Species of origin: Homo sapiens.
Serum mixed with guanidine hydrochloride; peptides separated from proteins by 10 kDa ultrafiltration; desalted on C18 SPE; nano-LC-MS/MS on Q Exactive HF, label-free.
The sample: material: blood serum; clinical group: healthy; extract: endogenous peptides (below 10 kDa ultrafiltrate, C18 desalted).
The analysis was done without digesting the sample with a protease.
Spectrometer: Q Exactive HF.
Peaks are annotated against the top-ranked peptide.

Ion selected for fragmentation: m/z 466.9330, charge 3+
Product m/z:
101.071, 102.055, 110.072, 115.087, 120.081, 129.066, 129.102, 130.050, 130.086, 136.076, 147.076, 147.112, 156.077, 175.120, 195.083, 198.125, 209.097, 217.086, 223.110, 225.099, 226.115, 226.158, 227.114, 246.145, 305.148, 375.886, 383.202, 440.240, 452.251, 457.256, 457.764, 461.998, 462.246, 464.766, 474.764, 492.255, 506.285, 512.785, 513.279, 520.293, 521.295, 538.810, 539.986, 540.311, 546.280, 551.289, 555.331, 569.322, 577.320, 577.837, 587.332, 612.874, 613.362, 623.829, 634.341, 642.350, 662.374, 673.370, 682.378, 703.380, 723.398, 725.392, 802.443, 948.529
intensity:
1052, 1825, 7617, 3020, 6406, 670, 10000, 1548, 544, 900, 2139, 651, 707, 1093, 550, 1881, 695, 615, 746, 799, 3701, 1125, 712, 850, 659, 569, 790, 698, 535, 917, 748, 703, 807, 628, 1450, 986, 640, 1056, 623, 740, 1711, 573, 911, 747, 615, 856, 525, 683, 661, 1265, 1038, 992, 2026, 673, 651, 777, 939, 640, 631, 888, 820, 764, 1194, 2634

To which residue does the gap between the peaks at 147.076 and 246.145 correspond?
A difference of 99.069 is observed; it matches valine (V), residue mass 99.068.

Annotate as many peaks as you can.
147.076 y1, 246.145 y2, 383.202 y3, 723.398 y6, 948.529 y8, 474.764 y8²⁺, 538.810 y9²⁺, 587.332 y10²⁺, 226.115 b2, 452.251 b8²⁺, 577.320 b10²⁺, 129.066 y1-H2O, 130.050 y1-NH3, 198.125 a2, 703.380 int(PQVQLH), 101.071 imm(Q), 110.072 imm(H)

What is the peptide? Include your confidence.
PQPKPQVQLHVQ
Chance of being right: 99%